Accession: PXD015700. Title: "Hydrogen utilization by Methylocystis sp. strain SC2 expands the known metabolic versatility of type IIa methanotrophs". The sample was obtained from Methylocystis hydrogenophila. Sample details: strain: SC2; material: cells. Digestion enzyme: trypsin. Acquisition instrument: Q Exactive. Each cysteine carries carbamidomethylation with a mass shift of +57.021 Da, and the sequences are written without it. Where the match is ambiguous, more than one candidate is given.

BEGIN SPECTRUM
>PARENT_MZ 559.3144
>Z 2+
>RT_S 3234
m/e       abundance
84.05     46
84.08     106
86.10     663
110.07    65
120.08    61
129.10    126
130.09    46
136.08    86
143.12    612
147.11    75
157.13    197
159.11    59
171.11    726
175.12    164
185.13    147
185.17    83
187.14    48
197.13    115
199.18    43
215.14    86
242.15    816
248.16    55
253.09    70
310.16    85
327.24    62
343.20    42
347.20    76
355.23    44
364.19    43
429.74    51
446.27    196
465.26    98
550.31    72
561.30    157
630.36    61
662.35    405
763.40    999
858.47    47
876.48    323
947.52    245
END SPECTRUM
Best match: GLALTTDVTAR (99%)
Chemical formula: C47H84N14O17; Calculated monoisotopic mass: 1116.6139 Da; Error: +0.3 ppm; Share of listed intensity explained: 85%; Cleavages seen: 8 of 10; Stretches of unproven order: G1-L2, T9-A10
Peak labels: 763.40 y7, 242.15 b3, 171.11 b2, 86.10 Imm-L/I, 143.12 a2, 662.35 y6, 876.48 y8, 947.52 y9, 157.13 LA-CO internal, 446.27 y4, 175.12 y1, 561.30 y5, 185.13 LA internal, 197.13 LT-H2O internal, 465.26 y9-H2O^2, 215.14 LT internal, 347.20 y3, 550.31 precursor-H2O^2, 327.24 a4, 429.74 y8-H2O^2, 187.14 LT-CO internal, 858.47 y8-H2O, 355.23 b4